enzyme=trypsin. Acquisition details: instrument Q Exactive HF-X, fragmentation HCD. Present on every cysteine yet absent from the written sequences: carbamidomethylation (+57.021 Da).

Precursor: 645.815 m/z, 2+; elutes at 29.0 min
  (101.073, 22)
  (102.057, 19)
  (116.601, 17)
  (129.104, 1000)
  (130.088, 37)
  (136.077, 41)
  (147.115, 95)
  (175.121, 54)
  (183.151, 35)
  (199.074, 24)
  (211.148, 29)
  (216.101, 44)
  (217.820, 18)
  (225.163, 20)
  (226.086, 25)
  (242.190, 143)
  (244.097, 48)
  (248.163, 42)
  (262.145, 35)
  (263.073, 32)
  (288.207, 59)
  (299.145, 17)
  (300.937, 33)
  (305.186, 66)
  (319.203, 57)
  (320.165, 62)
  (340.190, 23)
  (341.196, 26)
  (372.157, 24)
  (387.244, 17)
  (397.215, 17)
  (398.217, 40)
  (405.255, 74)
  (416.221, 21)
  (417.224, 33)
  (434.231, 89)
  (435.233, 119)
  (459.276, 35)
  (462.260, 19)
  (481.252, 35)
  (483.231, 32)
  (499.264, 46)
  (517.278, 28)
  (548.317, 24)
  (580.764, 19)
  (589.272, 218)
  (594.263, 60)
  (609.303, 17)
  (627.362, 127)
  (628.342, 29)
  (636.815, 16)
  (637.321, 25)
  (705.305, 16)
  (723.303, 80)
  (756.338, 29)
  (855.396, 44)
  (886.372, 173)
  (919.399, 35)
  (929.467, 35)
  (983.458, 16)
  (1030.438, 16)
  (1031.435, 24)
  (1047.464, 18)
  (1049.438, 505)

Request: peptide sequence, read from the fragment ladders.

The precursor has m/z 645.815 and charge 2+, which gives a neutral mass of 1289.615 Da.

In the y series, reading runs from the C-terminus and begins at water plus a proton (19.018):
y1 147.115: +128.097 = K
y2 248.163: +101.048 = T
y3 319.203: +71.040 = A
y4 434.231: +115.028 = D
y5 594.263: +160.032 = C(+57.02)
y6 723.303: +129.040 = E
y7 886.372: +163.069 = Y
y8 1049.438: +163.066 = Y
Whole peptide (MH+) minus the last y ion: 241.18 = a mass that would fit K + L/I

b ions: N-terminus first, starting mass one proton (1.007):
b2 242.190: +241.183 = a mass that would fit K + L/I
b3 405.255: +163.065 = Y

Reading, N- to C-terminus: <241.183>YYECDATK (unresolved stretches are given as masses).

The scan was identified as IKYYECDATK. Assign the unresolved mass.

IK weighs 241.179, for the gap of 241.183.
Peptide mass: 1289.596 Da (calculated).

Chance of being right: 0.99
Peaks accounted for:
mz,ion
102.057,imm. E
129.104,y1-H2O
130.088,y1-NH3
136.077,imm. Y
147.115,y1
225.163,b2-NH3
242.190,b2
248.163,y2
319.203,y3
387.244,b3-H2O
405.255,b3
416.221,y4-H2O
434.231,y4
580.764,y9-NH3++
589.272,y9++
594.263,y5
636.815,parent-H2O++
637.321,parent-H2O++ iso1
723.303,y6
886.372,y7
1031.435,y8-H2O
1049.438,y8
Another precursor seems to contribute: NEQYM[+15.9949]M[+15.9949]SLDK, 2+, precursor 645.78. Ions: b2 244.097, y2 262.145, b3 372.157, y4 462.260, y5 609.303, y6 756.338, y7 919.399, y8 1047.464